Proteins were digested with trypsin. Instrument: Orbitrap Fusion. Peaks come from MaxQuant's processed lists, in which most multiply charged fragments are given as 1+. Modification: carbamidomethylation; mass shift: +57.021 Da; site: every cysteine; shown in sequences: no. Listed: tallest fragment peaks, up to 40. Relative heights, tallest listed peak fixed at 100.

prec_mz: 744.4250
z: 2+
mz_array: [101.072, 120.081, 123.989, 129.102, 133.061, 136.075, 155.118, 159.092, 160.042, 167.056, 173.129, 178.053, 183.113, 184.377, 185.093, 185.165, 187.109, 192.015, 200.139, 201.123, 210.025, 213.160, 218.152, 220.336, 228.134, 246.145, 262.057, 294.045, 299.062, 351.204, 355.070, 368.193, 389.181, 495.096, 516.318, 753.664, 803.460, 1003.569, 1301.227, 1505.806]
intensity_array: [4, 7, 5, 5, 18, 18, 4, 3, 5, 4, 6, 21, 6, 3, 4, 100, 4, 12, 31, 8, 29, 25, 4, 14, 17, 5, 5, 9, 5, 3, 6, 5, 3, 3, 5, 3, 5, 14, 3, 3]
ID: NLTGVSISSLANIAK, probability 0.90
Modifications: none
Chemical formula: C64H114N18O22
Theoretical neutral mass: 1486.8355 Da
Intensity explained: 22%
Observed mass: 1486.835 Da
Fragment ions:
ion	m/z
y1-18	129.102
a2	200.139
y2-17	201.123
y2	218.152
b2	228.134
b4-18	368.193
y5	516.318
y8	803.460
y10	1003.569